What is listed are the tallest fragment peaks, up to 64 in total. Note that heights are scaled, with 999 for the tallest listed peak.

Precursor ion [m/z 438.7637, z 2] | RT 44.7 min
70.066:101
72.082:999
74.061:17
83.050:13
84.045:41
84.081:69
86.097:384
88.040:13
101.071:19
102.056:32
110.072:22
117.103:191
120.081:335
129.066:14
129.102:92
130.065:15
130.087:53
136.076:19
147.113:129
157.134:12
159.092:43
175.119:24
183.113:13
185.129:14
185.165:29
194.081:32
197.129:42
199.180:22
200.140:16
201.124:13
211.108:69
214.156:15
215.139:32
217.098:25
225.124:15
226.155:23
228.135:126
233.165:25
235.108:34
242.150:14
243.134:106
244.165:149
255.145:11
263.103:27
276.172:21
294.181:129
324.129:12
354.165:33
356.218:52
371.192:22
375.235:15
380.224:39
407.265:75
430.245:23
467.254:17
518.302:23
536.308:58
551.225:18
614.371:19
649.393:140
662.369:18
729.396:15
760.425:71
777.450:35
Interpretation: VQIELFK
Match confidence: 99%
Calculated monoisotopic mass: 875.5117 Da
Error: +1.4 ppm
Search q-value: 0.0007
Measured neutral mass: 875.513 Da
Order taken from the database: none
Peaks accounted for: 147.113 -> y1, 294.181 -> y2, 407.265 -> y3, 536.308 -> y4, 649.393 -> y5, 777.450 -> y6, 228.135 -> b2, 129.102 -> y1-H2O, 130.087 -> y1-NH3, 276.172 -> y2-H2O, 518.302 -> y4-H2O, 760.425 -> y6-NH3, 380.224 -> y6-H2O++, 211.108 -> b2-NH3, 200.140 -> a2, 430.245 -> p-NH3++, 214.156 -> QI-CO internal, 215.139 -> IE-CO internal, 225.124 -> IE-H2O internal, 242.150 -> QI internal, 243.134 -> IE internal, 356.218 -> IEL internal, 371.192 -> QIE internal, 72.082 -> V immonium, 84.045 -> E-H2O immonium, 84.081 -> K-NH3 immonium, 86.097 -> L/I immonium, 101.071 -> Q immonium, 102.056 -> E immonium, 120.081 -> F immonium

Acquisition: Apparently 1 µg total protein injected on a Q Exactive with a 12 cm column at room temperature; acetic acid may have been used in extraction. Cleaved with trypsin. The data were collected using HCD fragmentation.